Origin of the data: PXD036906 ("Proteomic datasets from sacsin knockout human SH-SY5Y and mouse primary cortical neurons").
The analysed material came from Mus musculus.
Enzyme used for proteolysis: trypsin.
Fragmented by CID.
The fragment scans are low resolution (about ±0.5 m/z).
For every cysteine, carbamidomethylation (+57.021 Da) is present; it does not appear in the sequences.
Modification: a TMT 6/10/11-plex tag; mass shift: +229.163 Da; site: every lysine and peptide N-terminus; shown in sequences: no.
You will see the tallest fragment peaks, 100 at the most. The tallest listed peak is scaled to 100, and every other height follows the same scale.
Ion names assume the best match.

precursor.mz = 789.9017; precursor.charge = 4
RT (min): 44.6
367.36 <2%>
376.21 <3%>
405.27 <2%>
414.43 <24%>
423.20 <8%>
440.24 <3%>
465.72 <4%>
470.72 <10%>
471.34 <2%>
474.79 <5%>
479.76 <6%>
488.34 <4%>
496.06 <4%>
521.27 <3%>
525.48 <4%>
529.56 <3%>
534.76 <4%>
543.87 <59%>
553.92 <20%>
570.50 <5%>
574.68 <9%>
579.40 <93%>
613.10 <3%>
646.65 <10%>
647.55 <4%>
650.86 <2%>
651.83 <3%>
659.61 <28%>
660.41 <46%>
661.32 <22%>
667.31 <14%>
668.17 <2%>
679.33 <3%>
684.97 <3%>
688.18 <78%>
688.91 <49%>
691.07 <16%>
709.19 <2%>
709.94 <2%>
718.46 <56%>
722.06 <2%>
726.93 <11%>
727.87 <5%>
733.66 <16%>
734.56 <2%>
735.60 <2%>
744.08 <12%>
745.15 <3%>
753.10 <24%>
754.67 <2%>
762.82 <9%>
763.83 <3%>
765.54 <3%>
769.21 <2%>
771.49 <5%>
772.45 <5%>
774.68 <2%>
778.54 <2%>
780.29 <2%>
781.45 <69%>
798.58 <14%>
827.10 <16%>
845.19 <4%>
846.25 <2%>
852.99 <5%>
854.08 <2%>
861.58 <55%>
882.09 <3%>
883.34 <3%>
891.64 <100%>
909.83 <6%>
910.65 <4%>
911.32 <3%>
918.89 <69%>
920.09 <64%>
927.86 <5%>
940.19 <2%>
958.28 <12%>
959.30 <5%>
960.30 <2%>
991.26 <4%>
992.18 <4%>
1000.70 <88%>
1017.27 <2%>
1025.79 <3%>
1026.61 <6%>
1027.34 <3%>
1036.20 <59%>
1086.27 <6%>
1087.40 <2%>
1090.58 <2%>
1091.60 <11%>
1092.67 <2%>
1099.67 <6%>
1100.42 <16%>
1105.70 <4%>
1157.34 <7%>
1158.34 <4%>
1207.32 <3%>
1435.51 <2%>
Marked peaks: y1 +K (376.21) | y2 +K (733.66) | y6(2+) (553.92) | y10(2+) (753.10) | y11(2+) +G (781.45) | y12(2+) +C (861.58) | y12(3+) (574.68) | y13(2+) +D (918.89) | y14(2+) +Y (1000.70) | y14(3+) (667.31) | y15(2+) +A (1036.20) | y15(3+) (691.07) | y16(2+) +Q (1100.42) | y18(2+) +TI (1207.32) | b6 (958.28) | b7(2+) +Q (543.87) | b10(2+) +AYD (718.46) | b11(2+) +C (798.58) | b12(2+) +G (827.10) | b13(2+) +E (891.64) | b5-H2O(2+) (414.43) | b8(2+) or b3-H2O (579.40) | y2 iso1 (734.56) | b6 iso1 (959.30)
Call: EHTFTIQAYDCGEGPDGTNTKK, 99%
Modifications: only the fixed ones
Chemical formula: C128[13C]12H217N32[15N]3O45S
Calculated monoisotopic mass: 3155.5802 Da
Matched intensity: 60%
Cleavages seen: 12 of 21
Source protein: Calsyntenin-3 (Clstn3, Q99JH7)
Protein positions: 104-125
Taxon: Mus musculus
Order taken from the database: E1-F4, T5-I6, G14-D16, G17-T20